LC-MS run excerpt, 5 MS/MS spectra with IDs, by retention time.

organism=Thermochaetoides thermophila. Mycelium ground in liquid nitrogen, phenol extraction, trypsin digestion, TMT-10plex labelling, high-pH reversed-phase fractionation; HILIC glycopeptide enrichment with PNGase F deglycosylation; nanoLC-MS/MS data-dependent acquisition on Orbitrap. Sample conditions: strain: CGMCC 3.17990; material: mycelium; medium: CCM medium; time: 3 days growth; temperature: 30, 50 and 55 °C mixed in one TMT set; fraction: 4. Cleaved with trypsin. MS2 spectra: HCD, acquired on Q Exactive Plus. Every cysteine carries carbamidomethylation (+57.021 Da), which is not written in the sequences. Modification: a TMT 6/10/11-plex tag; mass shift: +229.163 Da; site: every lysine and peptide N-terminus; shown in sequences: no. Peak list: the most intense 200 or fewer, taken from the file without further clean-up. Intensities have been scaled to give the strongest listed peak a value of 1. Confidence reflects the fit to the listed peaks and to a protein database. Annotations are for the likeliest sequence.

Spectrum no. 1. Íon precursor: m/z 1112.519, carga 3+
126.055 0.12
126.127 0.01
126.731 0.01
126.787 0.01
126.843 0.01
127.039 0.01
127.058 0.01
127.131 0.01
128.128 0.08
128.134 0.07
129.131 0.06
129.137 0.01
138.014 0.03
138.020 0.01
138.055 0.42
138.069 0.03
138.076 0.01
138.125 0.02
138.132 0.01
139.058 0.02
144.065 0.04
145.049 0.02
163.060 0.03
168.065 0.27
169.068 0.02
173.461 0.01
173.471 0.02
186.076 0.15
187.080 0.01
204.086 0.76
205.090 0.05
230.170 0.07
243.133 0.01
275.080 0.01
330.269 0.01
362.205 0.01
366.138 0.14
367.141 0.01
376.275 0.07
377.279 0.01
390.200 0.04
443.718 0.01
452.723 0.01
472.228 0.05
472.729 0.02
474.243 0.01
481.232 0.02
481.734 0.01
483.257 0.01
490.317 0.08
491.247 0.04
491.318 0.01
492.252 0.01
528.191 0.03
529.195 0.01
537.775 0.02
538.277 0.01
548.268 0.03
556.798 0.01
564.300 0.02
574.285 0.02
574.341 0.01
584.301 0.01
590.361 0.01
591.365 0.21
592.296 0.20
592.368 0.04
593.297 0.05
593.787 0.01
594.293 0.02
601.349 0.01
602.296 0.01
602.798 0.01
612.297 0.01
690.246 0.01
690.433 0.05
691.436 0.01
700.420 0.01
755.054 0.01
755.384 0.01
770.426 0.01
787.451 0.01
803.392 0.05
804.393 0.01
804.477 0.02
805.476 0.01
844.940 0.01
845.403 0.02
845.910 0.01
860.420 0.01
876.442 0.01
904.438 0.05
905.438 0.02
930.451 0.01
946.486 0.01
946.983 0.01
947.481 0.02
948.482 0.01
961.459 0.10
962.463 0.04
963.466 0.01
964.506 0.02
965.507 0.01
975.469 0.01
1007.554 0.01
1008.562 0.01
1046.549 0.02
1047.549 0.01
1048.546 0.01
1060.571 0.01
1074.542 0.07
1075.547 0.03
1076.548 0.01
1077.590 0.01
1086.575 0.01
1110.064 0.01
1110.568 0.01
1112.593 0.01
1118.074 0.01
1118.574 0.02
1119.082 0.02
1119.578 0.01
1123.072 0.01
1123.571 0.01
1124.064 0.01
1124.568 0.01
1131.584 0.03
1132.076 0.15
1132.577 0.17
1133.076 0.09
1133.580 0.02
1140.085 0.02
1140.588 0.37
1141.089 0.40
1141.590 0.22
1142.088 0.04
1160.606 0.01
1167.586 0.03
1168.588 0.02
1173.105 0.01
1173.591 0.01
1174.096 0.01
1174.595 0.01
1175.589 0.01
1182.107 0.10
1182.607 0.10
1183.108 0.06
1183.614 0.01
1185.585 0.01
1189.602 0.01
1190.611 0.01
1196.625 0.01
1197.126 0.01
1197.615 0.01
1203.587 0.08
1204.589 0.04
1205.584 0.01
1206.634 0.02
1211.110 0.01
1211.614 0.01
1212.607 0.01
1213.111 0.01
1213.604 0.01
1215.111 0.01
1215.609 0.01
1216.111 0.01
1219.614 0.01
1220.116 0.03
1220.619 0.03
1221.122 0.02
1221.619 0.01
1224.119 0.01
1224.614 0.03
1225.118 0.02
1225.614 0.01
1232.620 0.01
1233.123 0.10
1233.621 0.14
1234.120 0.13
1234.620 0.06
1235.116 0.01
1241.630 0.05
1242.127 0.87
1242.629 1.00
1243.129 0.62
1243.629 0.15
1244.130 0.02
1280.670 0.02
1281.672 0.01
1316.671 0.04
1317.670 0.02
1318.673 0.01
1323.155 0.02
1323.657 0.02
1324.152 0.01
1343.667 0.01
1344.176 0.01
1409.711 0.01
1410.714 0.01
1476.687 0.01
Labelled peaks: 126.13: tag reporter, 127.13: tag reporter, 128.13: tag reporter, 128.13: tag reporter, 129.13: tag reporter, 129.14: tag reporter, 138.06: HexNAc fragment oxonium, 144.07: HexNAc fragment oxonium, 168.07: HexNAc-2H2O oxonium, 169.07: HexNAc-2H2O oxonium iso1, 186.08: HexNAc-H2O oxonium, 187.08: HexNAc-H2O oxonium iso1, 204.09: HexNAc oxonium, 205.09: HexNAc oxonium iso1, 230.17: whole tag, 243.13: internal IE, 275.08: internal CN, 362.21: a1, 366.14: HexHexNAc oxonium, 367.14: HexHexNAc oxonium iso1, 376.28: y1, 377.28: y1 iso1, 390.20: b1, 483.26: internal PNTGI, 490.32: y2, 491.25: b2, 491.32: y2 iso1, 492.25: b2 iso1, 528.19: Hex2HexNAc oxonium, 529.20: Hex2HexNAc oxonium iso1, 564.30: a3, 574.29: b3-18, 591.37: y3, 592.30: b3, 592.37: y3 iso1, 593.30: b3 iso1, 612.30: internal PNTGIE, 690.43: y4, 691.44: y4 iso1, 787.45: y5-17, 803.39: b5, 804.39: b5 iso1, 804.48: y5, 805.48: y5 iso1, 876.44: a6, 904.44: b6, 905.44: b6 iso1, 947.48: y6-17, 948.48: y6-17 iso1, 961.46: b7, 962.46: b7 iso1, 963.47: b7 iso2, 964.51: y6, 965.51: y6 iso1, 1046.55: a8, 1047.55: a8 iso1, 1048.55: a8 iso2, 1060.57: y7-17, 1074.54: b8, 1075.55: b8 iso1, 1076.55: b8 iso2, 1077.59: y7, 1140.59: Y0^2, 1141.09: Y0^2 iso1, 1141.59: Y0^2 iso2, 1142.09: Y0^2 iso3, 1175.59: a9, 1189.60: y8-17, 1190.61: y8-17 iso1, 1203.59: b9, 1204.59: b9 iso1, 1205.58: b9 iso2, 1206.63: y8, 1242.13: Y1^2, 1242.63: Y1^2 iso1, 1243.13: Y1^2 iso2, 1243.63: Y1^2 iso3, 1316.67: b10, 1317.67: b10 iso1, 1318.67: b10 iso2, 1476.69: b11
Proposed peptide: CTTPNTGIEICN(+1054.37)VTNK via the M+1 peak
Est. probability: 90%
Also possible: nothing close

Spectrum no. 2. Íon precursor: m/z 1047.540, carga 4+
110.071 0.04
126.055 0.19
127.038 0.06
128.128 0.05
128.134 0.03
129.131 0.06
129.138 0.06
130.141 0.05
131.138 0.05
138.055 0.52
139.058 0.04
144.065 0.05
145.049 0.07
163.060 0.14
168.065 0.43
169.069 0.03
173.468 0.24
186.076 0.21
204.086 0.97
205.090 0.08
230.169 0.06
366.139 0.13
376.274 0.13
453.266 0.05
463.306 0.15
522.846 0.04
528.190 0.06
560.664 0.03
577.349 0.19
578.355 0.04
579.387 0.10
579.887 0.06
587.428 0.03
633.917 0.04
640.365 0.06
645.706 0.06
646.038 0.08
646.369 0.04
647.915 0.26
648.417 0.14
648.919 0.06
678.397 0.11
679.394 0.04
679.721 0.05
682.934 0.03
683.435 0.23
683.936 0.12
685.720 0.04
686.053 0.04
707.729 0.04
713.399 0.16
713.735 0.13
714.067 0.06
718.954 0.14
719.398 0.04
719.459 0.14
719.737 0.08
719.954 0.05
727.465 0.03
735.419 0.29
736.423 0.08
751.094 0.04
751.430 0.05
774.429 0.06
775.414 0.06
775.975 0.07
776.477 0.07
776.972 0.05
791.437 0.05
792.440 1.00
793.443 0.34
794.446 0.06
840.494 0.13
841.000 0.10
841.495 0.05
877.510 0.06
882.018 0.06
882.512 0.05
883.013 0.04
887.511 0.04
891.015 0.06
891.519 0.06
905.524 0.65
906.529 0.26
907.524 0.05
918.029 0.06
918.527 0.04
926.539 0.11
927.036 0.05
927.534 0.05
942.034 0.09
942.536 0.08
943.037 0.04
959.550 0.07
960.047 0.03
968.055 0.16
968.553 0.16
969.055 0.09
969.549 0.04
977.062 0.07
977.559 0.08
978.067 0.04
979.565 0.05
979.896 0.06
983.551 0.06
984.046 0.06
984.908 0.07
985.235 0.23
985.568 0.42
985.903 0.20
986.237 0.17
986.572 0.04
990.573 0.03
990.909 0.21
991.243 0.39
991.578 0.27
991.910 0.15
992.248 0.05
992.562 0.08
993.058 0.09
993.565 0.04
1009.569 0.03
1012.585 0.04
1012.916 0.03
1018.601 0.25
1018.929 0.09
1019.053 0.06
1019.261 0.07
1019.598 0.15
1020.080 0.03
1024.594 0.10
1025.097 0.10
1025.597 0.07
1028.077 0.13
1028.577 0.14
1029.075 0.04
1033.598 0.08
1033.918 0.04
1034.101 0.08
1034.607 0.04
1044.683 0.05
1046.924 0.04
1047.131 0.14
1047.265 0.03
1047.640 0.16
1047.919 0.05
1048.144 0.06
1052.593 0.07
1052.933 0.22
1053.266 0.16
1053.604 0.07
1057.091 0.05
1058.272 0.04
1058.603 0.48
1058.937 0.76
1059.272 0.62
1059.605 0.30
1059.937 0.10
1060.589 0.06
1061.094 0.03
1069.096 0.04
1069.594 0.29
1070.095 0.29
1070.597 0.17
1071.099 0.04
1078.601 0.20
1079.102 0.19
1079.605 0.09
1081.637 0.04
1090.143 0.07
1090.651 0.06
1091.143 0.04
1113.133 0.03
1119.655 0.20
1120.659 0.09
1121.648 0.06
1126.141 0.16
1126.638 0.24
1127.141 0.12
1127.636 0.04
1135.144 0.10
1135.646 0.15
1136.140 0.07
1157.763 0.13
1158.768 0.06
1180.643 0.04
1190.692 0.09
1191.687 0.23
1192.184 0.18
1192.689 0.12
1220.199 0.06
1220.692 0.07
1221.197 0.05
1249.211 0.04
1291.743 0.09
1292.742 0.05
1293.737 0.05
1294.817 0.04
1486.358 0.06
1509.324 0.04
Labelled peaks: 110.07: immonium H, 128.13: tag reporter, 128.13: tag reporter, 129.13: tag reporter, 129.14: tag reporter, 130.14: tag reporter, 131.14: tag reporter, 138.06: HexNAc fragment oxonium, 139.06: HexNAc fragment oxonium iso1, 144.07: HexNAc fragment oxonium, 168.07: HexNAc-2H2O oxonium, 169.07: HexNAc-2H2O oxonium iso1, 186.08: HexNAc-H2O oxonium, 204.09: HexNAc oxonium, 205.09: HexNAc oxonium iso1, 230.17: whole tag, 366.14: HexHexNAc oxonium, 376.27: y1, 453.27: y7^2, 463.31: y2, 522.85: b6^2, 528.19: Hex2HexNAc oxonium, 560.66: b12^3, 577.35: y3, 578.36: y3 iso1, 579.39: b7^2, 579.89: b7^2 iso1, 587.43: b1, 647.92: b8^2, 648.42: b8^2 iso1, 648.92: b8^2 iso2, 678.40: y4, 679.39: y4 iso1, 683.44: b9^2, 683.94: b9^2 iso1, 718.95: b10^2, 719.46: b10^2 iso1, 719.95: b10^2 iso2, 735.42: y5, 736.42: y5 iso1, 774.43: y6-18, 775.41: y6-17, 775.98: b11^2, 776.48: b11^2 iso1, 776.97: b11^2 iso2, 792.44: y6, 793.44: y6 iso1, 794.45: y6 iso2, 840.49: b12^2, 841.00: b12^2 iso1, 841.50: b12^2 iso2, 882.02: b13-18^2, 882.51: b13-18^2 iso1, 883.01: b13-18^2 iso2, 887.51: y7-18, 891.02: b13^2, 891.52: b13^2 iso1, 905.52: y7, 906.53: y7 iso1, 907.52: y7 iso2, 918.03: b14-17^2, 918.53: b14-17^2 iso1, 926.54: b14^2, 927.04: b14^2 iso1, 927.53: b14^2 iso2, 968.06: b15-18^2, 968.55: b15-18^2 iso1, 969.06: b15-18^2 iso2, 969.55: b15-18^2 iso3, 977.06: b15^2, 977.56: b15^2 iso1, 978.07: b15^2 iso2, 990.91: Y0^3, 991.24: Y0^3 iso1, 991.58: Y0^3 iso2, 991.91: Y0^3 iso3, 1018.60: y8, 1024.59: b16-18^2, 1025.10: b16-18^2 iso1, 1025.60: b16-18^2 iso2, 1033.60: b16^2, 1034.10: b16^2 iso1, 1034.61: b16^2 iso2, 1044.68: b6, 1058.60: Y1^3, 1058.94: Y1^3 iso1, 1059.27: Y1^3 iso2, 1059.61: Y1^3 iso3, 1081.64: b17-17^2, 1090.14: b17^2, 1090.65: b17^2 iso1, 1119.66: y9, 1120.66: y9 iso1, 1157.76: b7, 1158.77: b7 iso1, 1190.69: y10, 1291.74: y11, 1292.74: y11 iso1, 1293.74: y11 iso2, 1294.82: b8
Proposed peptide: KLSGVTIHAAN(+1216.42)ETATILGGTNSK
Est. probability: 90%
Also possible: nothing close

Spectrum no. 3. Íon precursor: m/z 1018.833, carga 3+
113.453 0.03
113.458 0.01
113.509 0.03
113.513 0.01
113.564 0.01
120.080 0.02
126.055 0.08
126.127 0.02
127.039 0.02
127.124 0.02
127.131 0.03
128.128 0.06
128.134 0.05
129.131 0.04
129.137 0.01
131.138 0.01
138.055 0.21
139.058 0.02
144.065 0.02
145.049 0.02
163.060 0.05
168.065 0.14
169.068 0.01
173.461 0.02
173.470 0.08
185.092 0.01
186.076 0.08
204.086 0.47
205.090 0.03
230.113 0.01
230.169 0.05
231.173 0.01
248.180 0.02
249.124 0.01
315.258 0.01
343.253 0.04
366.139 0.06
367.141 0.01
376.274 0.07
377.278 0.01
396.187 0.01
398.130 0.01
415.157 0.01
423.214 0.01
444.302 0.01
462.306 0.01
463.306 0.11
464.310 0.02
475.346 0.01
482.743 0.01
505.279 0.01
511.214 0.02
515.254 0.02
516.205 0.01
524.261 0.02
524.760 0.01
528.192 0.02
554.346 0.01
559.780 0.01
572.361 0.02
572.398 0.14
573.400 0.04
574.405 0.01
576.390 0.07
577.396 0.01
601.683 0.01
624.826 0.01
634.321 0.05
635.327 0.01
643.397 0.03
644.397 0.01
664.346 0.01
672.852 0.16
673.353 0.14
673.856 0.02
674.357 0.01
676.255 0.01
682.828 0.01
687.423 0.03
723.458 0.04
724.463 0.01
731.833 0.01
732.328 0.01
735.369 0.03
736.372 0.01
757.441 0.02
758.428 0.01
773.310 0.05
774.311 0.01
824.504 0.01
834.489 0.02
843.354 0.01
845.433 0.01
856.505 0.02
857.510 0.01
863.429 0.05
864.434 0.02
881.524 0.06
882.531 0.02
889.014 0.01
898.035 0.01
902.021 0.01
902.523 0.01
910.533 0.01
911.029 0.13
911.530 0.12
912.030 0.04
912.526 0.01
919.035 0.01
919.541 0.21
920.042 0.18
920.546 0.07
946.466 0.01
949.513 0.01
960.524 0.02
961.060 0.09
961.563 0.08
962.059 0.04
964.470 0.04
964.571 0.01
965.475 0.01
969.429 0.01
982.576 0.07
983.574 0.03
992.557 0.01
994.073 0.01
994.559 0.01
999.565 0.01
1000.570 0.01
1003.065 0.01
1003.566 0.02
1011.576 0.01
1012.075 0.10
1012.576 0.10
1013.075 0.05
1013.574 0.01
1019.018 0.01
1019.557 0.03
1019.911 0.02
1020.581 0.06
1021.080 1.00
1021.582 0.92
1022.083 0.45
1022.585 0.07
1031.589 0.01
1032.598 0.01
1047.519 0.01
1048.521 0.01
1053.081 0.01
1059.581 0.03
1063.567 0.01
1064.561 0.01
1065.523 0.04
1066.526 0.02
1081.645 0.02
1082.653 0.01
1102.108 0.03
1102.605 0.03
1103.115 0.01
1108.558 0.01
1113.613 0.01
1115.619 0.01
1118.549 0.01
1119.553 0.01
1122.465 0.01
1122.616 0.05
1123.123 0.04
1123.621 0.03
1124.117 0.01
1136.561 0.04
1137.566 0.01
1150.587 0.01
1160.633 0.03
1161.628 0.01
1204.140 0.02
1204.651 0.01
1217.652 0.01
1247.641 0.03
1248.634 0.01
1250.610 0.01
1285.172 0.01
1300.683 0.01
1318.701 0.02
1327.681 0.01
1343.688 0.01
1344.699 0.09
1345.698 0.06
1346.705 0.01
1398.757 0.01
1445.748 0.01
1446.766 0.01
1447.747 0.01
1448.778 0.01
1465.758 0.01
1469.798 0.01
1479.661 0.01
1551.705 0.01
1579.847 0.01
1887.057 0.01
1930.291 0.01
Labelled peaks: 120.08: immonium F, 126.13: tag reporter, 127.12: tag reporter, 127.13: tag reporter, 128.13: tag reporter, 128.13: tag reporter, 129.13: tag reporter, 129.14: tag reporter, 131.14: tag reporter, 138.06: HexNAc fragment oxonium, 139.06: HexNAc fragment oxonium iso1, 144.07: HexNAc fragment oxonium, 168.07: HexNAc-2H2O oxonium, 169.07: HexNAc-2H2O oxonium iso1, 186.08: HexNAc-H2O oxonium, 204.09: HexNAc oxonium, 205.09: HexNAc oxonium iso1, 230.11: internal TQ, 230.17: whole tag, 231.17: whole tag iso1, 249.12: internal TF, 315.26: a1, 343.25: b1, 366.14: HexHexNAc oxonium, 367.14: HexHexNAc oxonium iso1, 376.27: y1, 377.28: y1 iso1, 444.30: b2, 463.31: y2, 464.31: y2 iso1, 528.19: Hex2HexNAc oxonium, 572.36: b3, 576.39: y3, 577.40: y3 iso1, 643.40: b4, 644.40: b4 iso1, 723.46: y4, 724.46: y4 iso1, 757.44: b5, 824.50: y5, 856.51: b6, 857.51: b6 iso1, 881.52: y6, 882.53: y6 iso1, 919.54: Y0^2, 920.04: Y0^2 iso1, 920.55: Y0^2 iso2, 982.58: y7, 983.57: y7 iso1, 1021.08: Y1^2, 1021.58: Y1^2 iso1, 1022.08: Y1^2 iso2, 1022.59: Y1^2 iso3, 1081.65: y8, 1082.65: y8 iso1, 1122.62: Y2^2, 1123.12: Y2^2 iso1, 1123.62: Y2^2 iso2, 1124.12: Y2^2 iso3
Proposed peptide: ITQAN(+1216.42)VTGTFISK
Est. probability: 90%
Also possible: nothing close

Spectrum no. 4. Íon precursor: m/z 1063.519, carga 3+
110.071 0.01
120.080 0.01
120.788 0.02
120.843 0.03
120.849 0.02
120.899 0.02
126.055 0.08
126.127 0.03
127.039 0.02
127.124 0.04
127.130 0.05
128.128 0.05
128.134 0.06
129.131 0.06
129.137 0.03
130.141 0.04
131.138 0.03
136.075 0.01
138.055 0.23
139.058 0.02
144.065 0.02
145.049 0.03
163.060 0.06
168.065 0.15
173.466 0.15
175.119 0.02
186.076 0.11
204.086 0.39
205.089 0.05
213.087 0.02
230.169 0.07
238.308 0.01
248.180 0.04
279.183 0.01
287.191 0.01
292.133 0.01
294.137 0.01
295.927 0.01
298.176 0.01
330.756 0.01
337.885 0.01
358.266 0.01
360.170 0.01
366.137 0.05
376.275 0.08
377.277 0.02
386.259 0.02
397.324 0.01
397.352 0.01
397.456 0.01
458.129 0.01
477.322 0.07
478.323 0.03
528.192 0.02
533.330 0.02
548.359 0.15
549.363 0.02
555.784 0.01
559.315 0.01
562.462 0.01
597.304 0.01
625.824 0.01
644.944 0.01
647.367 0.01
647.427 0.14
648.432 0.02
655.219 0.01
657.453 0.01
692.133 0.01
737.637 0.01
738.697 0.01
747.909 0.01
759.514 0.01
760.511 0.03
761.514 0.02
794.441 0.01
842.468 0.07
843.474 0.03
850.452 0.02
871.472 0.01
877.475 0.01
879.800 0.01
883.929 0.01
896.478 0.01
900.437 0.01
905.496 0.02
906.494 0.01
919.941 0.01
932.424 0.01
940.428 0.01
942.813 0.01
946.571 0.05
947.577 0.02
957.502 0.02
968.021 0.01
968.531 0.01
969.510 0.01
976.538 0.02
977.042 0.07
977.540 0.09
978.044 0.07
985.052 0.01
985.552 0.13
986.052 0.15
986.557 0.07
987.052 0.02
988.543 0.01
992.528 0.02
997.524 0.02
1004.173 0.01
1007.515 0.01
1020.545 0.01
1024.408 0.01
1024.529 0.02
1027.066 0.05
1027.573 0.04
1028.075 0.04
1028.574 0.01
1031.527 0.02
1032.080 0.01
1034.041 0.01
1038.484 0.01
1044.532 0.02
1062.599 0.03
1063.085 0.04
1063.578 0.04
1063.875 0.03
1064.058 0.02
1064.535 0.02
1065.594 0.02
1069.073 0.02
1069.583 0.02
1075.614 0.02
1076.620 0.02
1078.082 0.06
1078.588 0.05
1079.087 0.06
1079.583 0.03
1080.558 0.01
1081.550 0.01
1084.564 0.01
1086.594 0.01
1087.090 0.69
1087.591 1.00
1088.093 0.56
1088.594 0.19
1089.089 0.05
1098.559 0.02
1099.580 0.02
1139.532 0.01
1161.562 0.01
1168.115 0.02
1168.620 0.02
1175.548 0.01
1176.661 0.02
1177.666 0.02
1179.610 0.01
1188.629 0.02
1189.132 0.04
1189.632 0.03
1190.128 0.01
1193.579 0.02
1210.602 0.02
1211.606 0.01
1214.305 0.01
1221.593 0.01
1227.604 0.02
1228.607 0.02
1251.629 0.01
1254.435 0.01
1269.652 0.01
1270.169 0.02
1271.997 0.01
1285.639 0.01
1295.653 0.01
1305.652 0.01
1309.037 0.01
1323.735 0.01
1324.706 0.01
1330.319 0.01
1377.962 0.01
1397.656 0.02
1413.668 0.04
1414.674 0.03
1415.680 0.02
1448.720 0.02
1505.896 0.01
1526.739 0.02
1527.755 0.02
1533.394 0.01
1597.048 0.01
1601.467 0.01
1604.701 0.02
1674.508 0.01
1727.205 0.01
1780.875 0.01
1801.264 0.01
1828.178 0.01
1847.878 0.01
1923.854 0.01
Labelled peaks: 120.08: immonium F, 126.13: tag reporter, 127.12: tag reporter, 127.13: tag reporter, 128.13: tag reporter, 128.13: tag reporter, 129.13: tag reporter, 129.14: tag reporter, 130.14: tag reporter, 131.14: tag reporter, 138.06: HexNAc fragment oxonium, 139.06: HexNAc fragment oxonium iso1, 144.07: HexNAc fragment oxonium, 168.07: HexNAc-2H2O oxonium, 186.08: HexNAc-H2O oxonium, 204.09: HexNAc oxonium, 205.09: HexNAc oxonium iso1, 230.17: whole tag, 287.19: b1, 358.27: a2, 366.14: HexHexNAc oxonium, 376.28: y1, 377.28: y1 iso1, 386.26: b2, 477.32: y2, 478.32: y2 iso1, 528.19: Hex2HexNAc oxonium, 533.33: b3, 548.36: y3, 549.36: y3 iso1, 647.43: y4, 648.43: y4 iso1, 760.51: y5, 761.51: y5 iso1, 877.48: b6-18, 946.57: y7, 947.58: y7 iso1, 985.55: Y0^2, 986.05: Y0^2 iso1, 986.56: Y0^2 iso2, 987.05: Y0^2 iso3, 1024.53: b7, 1075.61: y8, 1076.62: y8 iso1, 1081.55: b8, 1087.09: Y1^2, 1087.59: Y1^2 iso1, 1088.09: Y1^2 iso2, 1088.59: Y1^2 iso3, 1176.66: y9, 1177.67: y9 iso1, 1188.63: Y2^2, 1189.13: Y2^2 iso1, 1189.63: Y2^2 iso2, 1190.13: Y2^2 iso3, 1210.60: b9, 1211.61: b9 iso1
Proposed peptide: GVFN(+1216.42)FTEGEIVATK via the M+2 peak
Est. probability: 90%
Also possible: nothing close

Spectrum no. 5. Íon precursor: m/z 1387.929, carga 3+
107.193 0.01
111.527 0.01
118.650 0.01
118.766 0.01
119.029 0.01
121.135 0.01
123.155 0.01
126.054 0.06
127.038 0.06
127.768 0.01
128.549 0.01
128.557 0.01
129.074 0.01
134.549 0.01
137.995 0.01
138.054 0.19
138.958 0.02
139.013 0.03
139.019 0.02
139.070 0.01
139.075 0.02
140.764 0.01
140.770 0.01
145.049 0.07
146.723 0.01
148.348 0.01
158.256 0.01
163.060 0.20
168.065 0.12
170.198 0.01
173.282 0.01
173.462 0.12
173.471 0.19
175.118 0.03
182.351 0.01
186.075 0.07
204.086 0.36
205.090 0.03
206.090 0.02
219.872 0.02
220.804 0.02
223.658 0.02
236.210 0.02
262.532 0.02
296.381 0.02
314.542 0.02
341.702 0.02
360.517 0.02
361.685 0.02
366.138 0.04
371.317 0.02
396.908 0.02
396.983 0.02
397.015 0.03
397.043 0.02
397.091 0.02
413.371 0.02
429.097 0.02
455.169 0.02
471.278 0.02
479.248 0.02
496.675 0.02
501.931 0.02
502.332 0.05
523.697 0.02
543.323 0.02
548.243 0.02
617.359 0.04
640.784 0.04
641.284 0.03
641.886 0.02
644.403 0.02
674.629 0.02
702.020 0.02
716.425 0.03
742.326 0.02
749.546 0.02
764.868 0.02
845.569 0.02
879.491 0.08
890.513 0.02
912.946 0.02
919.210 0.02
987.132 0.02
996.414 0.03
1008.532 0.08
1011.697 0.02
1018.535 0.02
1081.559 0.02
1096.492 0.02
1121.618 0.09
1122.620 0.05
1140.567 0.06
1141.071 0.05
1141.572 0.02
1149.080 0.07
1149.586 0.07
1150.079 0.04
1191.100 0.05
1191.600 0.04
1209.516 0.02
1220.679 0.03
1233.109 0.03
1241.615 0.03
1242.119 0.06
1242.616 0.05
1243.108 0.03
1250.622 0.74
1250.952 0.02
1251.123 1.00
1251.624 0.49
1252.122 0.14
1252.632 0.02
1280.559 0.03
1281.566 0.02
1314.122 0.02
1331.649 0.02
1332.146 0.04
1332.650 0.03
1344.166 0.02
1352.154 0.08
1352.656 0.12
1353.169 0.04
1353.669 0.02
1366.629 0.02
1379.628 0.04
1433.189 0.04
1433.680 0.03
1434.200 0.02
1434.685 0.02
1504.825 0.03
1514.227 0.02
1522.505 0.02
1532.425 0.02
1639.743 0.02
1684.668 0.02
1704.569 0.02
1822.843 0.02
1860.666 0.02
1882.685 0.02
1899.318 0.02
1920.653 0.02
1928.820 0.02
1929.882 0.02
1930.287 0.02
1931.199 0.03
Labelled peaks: 138.05: HexNAc fragment oxonium, 168.07: HexNAc-2H2O oxonium, 175.12: y1, 186.08: HexNAc-H2O oxonium, 204.09: HexNAc oxonium, 205.09: HexNAc oxonium iso1, 366.14: HexHexNAc oxonium, 502.33: y4, 617.36: y5, 716.43: y6, 879.49: y7, 1008.53: y8, 1121.62: y9, 1122.62: y9 iso1, 1149.08: Y0^2, 1149.59: Y0^2 iso1, 1150.08: Y0^2 iso2, 1220.68: y10, 1250.62: Y1^2, 1251.12: Y1^2 iso1, 1251.62: Y1^2 iso2, 1252.12: Y1^2 iso3, 1352.15: Y2^2, 1352.66: Y2^2 iso1, 1353.17: Y2^2 iso2, 1353.67: Y2^2 iso3, 1433.19: Y3^2, 1433.68: Y3^2 iso1, 1504.83: y13, 1514.23: Y4^2
Proposed peptide: N(+1864.63)CSSDVNAVIEYVDTILR
Est. probability: 90%
Also possible: nothing close